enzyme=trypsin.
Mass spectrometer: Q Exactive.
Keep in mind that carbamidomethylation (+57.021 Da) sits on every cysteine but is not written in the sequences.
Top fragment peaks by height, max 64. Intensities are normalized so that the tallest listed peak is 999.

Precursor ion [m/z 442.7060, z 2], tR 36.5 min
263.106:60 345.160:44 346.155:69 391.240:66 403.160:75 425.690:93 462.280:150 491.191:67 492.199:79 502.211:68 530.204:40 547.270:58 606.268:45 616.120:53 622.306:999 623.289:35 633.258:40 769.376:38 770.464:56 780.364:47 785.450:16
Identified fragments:
391.240: y3+
462.280: y4+
622.306: y5+
769.376: y6+
263.106: b2+
345.160: int CAL
First choice: DFCALMK - 99%
Modified residues: only the fixed ones; Formula: C38H61N9O11S2; Monoisotopic mass: 883.3932 Da; Matched intensity: 62%; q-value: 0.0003